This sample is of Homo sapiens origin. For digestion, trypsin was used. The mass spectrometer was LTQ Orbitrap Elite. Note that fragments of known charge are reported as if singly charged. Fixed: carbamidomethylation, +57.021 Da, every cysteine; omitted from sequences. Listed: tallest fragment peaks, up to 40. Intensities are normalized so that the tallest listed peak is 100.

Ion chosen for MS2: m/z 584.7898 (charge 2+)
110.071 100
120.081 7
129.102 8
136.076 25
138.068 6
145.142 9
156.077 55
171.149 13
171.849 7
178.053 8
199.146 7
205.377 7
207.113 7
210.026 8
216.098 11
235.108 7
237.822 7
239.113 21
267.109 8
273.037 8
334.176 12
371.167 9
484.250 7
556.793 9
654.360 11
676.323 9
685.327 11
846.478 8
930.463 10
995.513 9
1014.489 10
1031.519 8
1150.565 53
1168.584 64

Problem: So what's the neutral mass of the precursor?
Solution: 1167.565 Da [(m/z − 1.00728) × 2].

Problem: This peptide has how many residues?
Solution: Its length is 10 residues.

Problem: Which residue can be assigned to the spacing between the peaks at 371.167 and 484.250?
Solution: A difference of 113.083 is observed; it matches leucine or isoleucine (L/I), residue mass 113.084.

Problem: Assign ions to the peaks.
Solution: {"y1 +H": 156.077, "y3 +SQ": 371.167, "y4 +I": 484.250, "y8": 930.463, "y9 +T": 1031.519, "b2 +HT": 239.113, "b6": 685.327, "y2-NH3": 267.109, "y9-NH3": 1014.489, "internal SQ": 216.098, "Imm-H": 110.071, "Imm-F": 120.081}

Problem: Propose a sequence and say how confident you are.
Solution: HTGFLEISQH (prob. 99%)

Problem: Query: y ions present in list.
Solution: y1, y3, y4, y8 and y9.

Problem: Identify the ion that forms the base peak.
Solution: m/z 110.071 is Imm-H: the immonium ion of histidine.

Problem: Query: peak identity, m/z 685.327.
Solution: At m/z 685.327: b6, corresponding to the first 6 residues (HTGFLE), charge 1+.